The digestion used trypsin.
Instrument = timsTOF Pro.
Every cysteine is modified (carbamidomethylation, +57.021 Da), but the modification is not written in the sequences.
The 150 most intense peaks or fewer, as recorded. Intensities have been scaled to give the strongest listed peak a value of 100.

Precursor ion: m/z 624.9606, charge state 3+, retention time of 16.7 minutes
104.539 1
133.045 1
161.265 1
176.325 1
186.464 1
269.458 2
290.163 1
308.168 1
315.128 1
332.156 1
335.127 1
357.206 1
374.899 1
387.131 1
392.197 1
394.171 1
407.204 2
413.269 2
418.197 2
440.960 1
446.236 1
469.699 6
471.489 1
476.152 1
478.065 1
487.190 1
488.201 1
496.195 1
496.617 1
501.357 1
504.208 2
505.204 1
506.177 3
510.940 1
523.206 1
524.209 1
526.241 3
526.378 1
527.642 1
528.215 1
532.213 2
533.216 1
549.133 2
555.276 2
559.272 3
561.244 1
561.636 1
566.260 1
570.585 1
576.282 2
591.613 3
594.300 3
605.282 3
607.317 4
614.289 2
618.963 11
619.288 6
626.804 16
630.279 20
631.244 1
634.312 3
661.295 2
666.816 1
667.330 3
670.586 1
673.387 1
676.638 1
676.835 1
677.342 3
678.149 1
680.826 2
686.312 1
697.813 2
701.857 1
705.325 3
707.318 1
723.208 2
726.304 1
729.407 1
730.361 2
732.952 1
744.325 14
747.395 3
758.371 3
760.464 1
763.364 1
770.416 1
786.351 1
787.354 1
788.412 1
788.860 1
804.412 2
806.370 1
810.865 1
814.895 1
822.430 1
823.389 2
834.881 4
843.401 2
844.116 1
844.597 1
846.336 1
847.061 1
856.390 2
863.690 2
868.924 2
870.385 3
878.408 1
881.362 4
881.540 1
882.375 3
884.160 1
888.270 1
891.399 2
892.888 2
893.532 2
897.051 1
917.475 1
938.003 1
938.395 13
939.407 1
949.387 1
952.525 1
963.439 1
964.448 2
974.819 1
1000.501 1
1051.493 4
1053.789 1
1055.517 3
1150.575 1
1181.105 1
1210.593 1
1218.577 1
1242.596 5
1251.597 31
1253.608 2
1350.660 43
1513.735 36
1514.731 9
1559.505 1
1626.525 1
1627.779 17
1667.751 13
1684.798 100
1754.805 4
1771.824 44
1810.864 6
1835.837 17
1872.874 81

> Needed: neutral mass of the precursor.
The calculation (m/z − 1.00728) × 3 returns 1871.860 Da.

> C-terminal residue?
Arginine, R.

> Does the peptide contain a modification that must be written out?
No modification to report.

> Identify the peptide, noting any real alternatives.
  TSGNYVTVIGHNPDENR	99%

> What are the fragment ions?
1684.798: y15
1872.874: p
1771.824: y16
1350.660: y12
1513.735: y13
1251.597: y11
630.279: y5
1627.779: y14
744.325: y6
1667.751: y15-NH3
938.395: y8
618.963: p-H2O+++
1514.731: y13 M+1
619.288: p-NH3+++
469.699: y8++
1754.805: y16-NH3
1051.493: y9
881.362: y7
705.325: b7-H2O
667.330: y12-NH3++
506.177: b5-NH3
526.241: y9++
418.197: y3
413.269: int. VTVI
1150.575: y10
523.206: b5
726.304: y6-H2O
308.168: int. IGH
917.475: b9-H2O
505.204: b5-H2O

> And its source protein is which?
60S ribosomal protein L8 (PDIGIT_LOCUS9467, A0A9W4UIK9), residues 129 to 145.

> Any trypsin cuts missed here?
None were missed.